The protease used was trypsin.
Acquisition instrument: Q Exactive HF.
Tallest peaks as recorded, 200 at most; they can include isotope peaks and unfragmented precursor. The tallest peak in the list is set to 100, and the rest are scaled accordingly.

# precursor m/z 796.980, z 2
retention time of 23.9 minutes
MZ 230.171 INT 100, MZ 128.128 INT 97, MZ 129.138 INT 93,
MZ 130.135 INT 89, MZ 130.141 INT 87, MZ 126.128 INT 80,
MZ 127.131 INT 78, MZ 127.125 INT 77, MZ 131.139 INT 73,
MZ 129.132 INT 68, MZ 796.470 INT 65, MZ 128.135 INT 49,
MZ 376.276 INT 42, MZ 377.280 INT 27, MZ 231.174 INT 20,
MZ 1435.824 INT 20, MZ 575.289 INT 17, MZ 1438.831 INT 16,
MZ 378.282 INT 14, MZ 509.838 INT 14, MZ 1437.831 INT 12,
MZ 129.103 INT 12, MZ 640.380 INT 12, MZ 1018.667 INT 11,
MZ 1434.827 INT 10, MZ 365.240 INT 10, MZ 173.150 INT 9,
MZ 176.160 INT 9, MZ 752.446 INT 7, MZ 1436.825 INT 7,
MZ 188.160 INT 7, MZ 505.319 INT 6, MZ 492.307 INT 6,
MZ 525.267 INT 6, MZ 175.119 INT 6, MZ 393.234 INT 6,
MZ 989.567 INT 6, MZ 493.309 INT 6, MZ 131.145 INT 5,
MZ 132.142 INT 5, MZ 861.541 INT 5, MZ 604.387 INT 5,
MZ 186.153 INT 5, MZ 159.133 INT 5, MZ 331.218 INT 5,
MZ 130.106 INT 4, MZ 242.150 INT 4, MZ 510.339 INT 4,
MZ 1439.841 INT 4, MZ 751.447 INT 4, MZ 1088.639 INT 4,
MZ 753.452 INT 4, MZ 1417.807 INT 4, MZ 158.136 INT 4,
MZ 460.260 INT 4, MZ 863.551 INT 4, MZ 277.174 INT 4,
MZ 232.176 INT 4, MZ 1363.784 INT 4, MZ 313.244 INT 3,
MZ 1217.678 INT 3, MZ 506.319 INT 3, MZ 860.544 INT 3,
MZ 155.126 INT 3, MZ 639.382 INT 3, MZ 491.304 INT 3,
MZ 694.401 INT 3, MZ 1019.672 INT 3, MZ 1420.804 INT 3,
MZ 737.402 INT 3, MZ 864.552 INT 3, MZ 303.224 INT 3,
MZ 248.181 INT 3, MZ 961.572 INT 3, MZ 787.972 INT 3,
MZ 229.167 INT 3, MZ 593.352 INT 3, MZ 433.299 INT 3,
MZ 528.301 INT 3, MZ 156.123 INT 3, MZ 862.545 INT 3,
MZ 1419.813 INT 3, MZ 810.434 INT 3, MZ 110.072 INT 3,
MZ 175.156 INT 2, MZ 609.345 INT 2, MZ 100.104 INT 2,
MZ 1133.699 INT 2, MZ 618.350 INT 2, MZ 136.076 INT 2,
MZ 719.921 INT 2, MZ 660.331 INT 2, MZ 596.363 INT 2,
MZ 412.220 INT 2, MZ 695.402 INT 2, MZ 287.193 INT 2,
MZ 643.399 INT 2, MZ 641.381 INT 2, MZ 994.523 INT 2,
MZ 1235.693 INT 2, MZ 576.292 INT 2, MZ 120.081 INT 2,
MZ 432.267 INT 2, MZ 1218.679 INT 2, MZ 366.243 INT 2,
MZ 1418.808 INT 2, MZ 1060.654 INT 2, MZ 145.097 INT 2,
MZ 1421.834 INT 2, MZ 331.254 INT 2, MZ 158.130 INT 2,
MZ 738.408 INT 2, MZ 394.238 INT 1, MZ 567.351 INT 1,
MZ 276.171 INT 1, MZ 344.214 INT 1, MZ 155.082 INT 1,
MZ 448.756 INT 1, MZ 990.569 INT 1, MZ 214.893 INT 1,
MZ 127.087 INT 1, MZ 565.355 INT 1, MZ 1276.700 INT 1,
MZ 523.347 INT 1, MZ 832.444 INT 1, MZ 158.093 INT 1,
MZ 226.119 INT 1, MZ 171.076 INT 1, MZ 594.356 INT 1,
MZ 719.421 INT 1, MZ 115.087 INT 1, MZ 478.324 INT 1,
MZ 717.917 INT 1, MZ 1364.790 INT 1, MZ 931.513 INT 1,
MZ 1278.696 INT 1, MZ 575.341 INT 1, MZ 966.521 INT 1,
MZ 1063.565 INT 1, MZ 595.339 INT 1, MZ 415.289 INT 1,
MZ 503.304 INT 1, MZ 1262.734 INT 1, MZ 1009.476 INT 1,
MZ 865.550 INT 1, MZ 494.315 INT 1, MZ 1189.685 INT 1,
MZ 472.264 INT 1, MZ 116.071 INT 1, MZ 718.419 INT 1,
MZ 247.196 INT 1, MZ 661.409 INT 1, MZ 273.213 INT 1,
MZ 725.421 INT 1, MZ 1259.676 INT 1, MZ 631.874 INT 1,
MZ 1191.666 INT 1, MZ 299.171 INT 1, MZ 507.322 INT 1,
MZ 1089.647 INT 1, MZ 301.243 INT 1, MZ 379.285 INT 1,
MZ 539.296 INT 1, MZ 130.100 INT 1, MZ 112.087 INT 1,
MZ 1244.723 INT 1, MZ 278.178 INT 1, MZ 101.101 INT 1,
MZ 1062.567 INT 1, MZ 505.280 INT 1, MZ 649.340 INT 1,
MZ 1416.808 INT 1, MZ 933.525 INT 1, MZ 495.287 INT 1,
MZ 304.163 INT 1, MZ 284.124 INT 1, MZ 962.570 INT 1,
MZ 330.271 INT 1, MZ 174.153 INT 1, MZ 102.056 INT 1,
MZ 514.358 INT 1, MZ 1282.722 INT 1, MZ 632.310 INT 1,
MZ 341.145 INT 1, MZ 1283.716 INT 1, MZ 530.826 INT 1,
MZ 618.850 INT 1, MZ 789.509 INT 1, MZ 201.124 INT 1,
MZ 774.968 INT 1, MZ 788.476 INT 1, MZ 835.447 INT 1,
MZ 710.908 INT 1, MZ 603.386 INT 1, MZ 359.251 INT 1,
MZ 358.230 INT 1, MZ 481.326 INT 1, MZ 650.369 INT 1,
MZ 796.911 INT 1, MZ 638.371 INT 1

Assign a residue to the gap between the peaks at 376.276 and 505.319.
The distance between the peaks is 129.043, which fits the residue mass of glutamate (E), 129.043.

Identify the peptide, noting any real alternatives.
[TMT6plex]-TEDGK[TMT6plex]VEK[TMT6plex]
Estimated probability: 99%

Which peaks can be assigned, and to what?
376.276,y1 +K[TMT6plex]
505.319,y2 +E
604.387,y3 +V
481.326,y4^2 +K[TMT6plex]
1018.667,y5 +G
509.838,y5^2
1133.699,y6 +D
567.351,y6^2
1262.734,y7 +E
631.874,y7^2
331.218,b1 +[TMT6plex]-T
460.260,b2 +E
575.289,b3 +D
632.310,b4 +G
989.567,b5 +K[TMT6plex]
495.287,b5^2
1088.639,b6 +V
1217.678,b7 +E
609.345,b7^2
359.251,y1-NH3
1244.723,y7-H2O
303.224,a1
432.267,a2
961.572,a5
1189.685,a7
787.972,prec-H2O^2
514.358,internal GK[TMT6plex]V
643.399,internal GK[TMT6plex]VE
102.056,imm(E)
230.171,cleaved tag
126.128,reporter
127.125,reporter
127.131,reporter
128.128,reporter
128.135,reporter
129.132,reporter
129.138,reporter
130.135,reporter
130.141,reporter
131.139,reporter
131.145,reporter
132.142,reporter M+1
231.174,cleaved tag M+1
232.176,cleaved tag M+2
506.319,y2 M+1
507.322,y2 M+2
510.339,y5^2 M+1
576.292,b3 M+1
788.476,prec-H2O^2 M+1
962.570,a5 M+1
990.569,b5 M+1
1019.672,y5 M+1
1089.647,b6 M+1
1218.679,b7 M+1

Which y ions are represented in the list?
y1, y2, y3, y4, y5, y6 and y7.

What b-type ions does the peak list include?
b1, b2, b3, b4, b5, b6 and b7.

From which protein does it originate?
Vacuolar protein sorting-associated protein 26A (Vps26a, P40336), residues 31 to 38.